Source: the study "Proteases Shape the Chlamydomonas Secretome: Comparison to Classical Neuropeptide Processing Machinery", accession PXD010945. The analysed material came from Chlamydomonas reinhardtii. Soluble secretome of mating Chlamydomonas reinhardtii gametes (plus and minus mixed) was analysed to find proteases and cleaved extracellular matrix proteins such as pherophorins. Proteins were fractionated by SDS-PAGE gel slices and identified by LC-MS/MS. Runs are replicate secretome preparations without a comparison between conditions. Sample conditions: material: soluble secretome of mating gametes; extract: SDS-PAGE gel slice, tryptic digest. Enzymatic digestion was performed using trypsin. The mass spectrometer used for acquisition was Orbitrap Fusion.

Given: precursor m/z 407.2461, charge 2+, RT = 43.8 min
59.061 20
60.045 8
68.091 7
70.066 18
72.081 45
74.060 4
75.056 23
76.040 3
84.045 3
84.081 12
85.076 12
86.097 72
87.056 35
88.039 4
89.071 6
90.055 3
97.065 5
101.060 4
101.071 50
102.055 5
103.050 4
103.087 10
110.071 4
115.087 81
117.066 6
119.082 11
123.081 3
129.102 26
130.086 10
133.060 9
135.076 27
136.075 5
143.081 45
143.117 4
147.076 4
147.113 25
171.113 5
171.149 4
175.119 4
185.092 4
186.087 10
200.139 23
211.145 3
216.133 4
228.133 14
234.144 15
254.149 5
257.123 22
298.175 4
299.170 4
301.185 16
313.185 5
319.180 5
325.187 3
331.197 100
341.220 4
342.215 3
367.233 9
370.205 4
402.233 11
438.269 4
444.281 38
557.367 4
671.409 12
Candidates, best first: {"AANILPSK": "99%"}
Mods: none
Molecular formula: C36H64N10O11
Calculated mass: 812.4756 Da
Mass error: +2.5 ppm
Cleavages seen: 6 of 7
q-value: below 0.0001
From protein: Uncharacterized protein (CHLRE_06g306550v5, A0A2K3DRE4)
Position in protein: 129-136
Neutral mass: 812.478 Da
Order taken from the database: none
Matched peaks: S immonium 60.045, P immonium 70.066, K-NH3 immonium 84.081, L/I immonium 86.097, N immonium 87.056, a2 115.087, y1-H2O 129.102, y1-NH3 130.086, b2 143.081, y1 147.113, internal PS 185.092, internal AN 186.087, internal NI-CO 200.139, internal LP 211.145, y2-H2O 216.133, internal NI 228.133, y2 234.144, b3 257.123, internal LPS 298.175, internal ANI 299.170, y3-H2O 313.185, y3 331.197, internal NIL 341.220, a4 342.215, b4 370.205, internal NILP 438.269, y4 444.281, y5 557.367, y6 671.409